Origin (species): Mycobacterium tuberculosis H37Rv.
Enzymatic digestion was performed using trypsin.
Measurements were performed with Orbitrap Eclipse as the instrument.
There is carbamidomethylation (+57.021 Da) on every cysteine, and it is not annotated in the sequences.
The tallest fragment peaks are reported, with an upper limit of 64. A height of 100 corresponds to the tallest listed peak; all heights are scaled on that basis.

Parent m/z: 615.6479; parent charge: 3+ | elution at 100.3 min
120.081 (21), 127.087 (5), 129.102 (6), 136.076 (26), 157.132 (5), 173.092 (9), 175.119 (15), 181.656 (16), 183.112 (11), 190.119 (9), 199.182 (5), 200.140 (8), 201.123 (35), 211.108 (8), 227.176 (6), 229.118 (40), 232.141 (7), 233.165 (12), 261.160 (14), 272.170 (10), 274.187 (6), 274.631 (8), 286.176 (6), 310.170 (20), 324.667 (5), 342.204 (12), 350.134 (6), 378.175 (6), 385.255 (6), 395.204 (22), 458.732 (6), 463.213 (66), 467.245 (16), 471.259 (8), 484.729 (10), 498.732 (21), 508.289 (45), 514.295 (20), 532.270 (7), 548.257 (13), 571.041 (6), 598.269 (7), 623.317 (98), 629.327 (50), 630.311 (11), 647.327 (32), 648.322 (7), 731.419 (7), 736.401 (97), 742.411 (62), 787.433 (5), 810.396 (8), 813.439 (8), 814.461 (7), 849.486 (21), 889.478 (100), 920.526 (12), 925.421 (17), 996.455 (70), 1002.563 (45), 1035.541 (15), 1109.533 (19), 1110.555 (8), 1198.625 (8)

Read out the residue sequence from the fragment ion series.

The neutral mass calculated from the precursor m/z 615.6479 and charge 3+ is 1843.922 Da.

In the y series, reading runs from the C-terminus and begins at water plus a proton (19.018):
y1 175.119: +156.101 = R
y2 232.141: +57.022 = G
y3 395.204: +163.063 = Y
y4 508.289: +113.085 = L/I
y5 623.317: +115.028 = D
y6 736.401: +113.084 = L/I
y7 849.486: +113.085 = L/I
y8 920.526: +71.040 = A
y9 1035.541: +115.015 = D
From the end of the y ladder to the whole peptide (MH+): 809.39 = a stretch of undetermined residues

b series, read from the N-terminus, beginning at a proton (1.007):
b(n) 548.257: +547.250 = a stretch of undetermined residues
b(n) 647.327: +99.070 = V
b(n) 810.396: +163.069 = Y
b(n) 925.421: +115.025 = D
b(n) 996.455: +71.034 = A
b(n) 1109.533: +113.078 = L/I

Result: <547.250>VYDALLDLYGR, incomplete where a mass is shown. Read L as L or I.

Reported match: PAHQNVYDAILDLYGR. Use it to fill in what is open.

PAHQN weighs 547.250, for the gap of 547.250.
The peptide's calculated mass is 1843.922 Da.

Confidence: almost certain, 99%
Matched peaks:
623.317: y5
736.401: y6
996.455: b9
463.213: b8^2
508.289: y4
229.118: int(LD)
201.123: int(LD-CO)
647.327: b6
136.076: immonium Y
395.204: y3
849.486: y7
498.732: b9^2
1109.533: b10
925.421: b8
175.119: y1
1035.541: y9
548.257: b5
920.526: y8
342.204: int(ILD)
274.631: b5^2
810.396: b7
1198.625: y10
232.141: y2
378.175: y3-NH3
350.134: int(YDA)
227.176: int(IL)
199.182: int(IL-CO)